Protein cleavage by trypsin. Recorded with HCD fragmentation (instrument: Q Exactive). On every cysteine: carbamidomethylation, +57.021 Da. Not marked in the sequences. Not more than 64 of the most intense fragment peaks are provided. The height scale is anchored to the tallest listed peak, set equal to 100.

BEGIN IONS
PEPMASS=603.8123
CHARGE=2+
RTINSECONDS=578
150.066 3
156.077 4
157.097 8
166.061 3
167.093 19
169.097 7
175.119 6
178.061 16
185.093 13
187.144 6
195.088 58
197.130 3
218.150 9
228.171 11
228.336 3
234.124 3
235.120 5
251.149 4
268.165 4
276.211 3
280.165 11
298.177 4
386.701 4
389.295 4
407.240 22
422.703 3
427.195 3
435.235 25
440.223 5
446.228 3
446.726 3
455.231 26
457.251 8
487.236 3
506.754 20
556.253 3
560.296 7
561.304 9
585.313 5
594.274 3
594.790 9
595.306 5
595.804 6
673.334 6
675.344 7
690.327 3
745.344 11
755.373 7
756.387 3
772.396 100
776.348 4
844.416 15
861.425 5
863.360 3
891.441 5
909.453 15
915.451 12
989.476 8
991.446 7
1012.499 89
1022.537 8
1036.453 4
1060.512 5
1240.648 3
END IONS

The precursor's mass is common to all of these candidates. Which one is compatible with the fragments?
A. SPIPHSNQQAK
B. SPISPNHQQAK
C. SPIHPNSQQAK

Answer: C

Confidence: 0.99
Fragment matches:
157.097: a2
185.093: b2
218.150: y2
235.120: int. HP
251.149: int. IH
280.165: b3-H2O
298.177: b3
386.701: y7²⁺
407.240: a4
422.703: b8-NH3²⁺
427.195: int. PNSQ
435.235: b4
446.228: y8-H2O²⁺
446.726: y8-H2O²⁺+i
455.231: y8²⁺
560.296: y10²⁺
561.304: y5
595.306: precursor-NH3²⁺
595.804: precursor-NH3²⁺+i
675.344: y6
755.373: y7-NH3
772.396: y7
861.425: b8
891.441: y8-H2O
909.453: y8
989.476: b9
1022.537: y9
1060.512: b10